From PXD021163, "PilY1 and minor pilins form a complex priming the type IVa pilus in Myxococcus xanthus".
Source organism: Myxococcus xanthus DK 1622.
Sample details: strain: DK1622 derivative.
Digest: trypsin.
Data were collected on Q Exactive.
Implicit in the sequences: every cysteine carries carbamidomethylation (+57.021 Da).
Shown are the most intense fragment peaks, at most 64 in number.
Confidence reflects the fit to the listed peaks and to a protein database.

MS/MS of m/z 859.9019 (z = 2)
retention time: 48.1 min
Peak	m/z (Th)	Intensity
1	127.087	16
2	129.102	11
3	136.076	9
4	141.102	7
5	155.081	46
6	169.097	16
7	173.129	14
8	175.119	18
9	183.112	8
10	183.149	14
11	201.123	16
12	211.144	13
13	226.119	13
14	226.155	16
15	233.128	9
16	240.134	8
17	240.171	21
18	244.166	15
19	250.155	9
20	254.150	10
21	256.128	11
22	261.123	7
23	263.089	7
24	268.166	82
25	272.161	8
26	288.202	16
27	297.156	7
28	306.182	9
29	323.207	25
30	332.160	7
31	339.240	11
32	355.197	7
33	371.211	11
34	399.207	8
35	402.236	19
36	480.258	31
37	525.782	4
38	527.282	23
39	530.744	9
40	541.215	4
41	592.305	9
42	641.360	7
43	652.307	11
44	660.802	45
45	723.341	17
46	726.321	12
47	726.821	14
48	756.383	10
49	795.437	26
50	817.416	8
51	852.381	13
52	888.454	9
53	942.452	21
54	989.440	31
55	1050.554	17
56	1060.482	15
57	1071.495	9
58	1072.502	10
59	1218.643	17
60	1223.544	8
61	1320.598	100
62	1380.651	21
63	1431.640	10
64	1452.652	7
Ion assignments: 175.119 (y1), 480.258 (y4), 652.307 (y6), 723.341 (y7), 852.381 (y8), 989.440 (y9), 1060.482 (y10), 530.744 (y10(2+)), 1223.544 (y11), 1320.598 (y12), 660.802 (y12(2+)), 726.321 (y13(2+)), 155.081 (b2), 268.166 (b3), 399.207 (b4), 250.155 (b3-H2O), 127.087 (a2), 240.171 (a3), 371.211 (a4), 183.149 (internal-PL-CO), 211.144 (internal-PL), 233.128 (internal-PY-CO), 261.123 (internal-PY), 332.160 (internal-PYA), 136.076 (immonium Y), 726.821 (y13(2+) iso1)
Possible identities:
* GPLMPYAHEAGDASFR | almost certain, 99%
Elemental formula: C76H111N21O23S
Explained intensity: 55%
Source protein: S-adenosyl-L-methionine: L-methionine S-methyltransferase (MXAN_1123, Q1DD90)
Protein positions: 379-394
Taxon: Myxococcus xanthus
Neutral mass: 1717.789 Da
Order not shown by the fragments: G1-P2, G11-D12, A13-F15
Probably mixed in: VTAVTPPAPAASPQAPAPASPGPAAPSAK (3+, m/z 859.79): 201.123 (b2), 272.161 (b3), 402.236 (y4), 641.360 (y7), 795.437 (y9), 1050.554 (y12), 1218.643 (y14)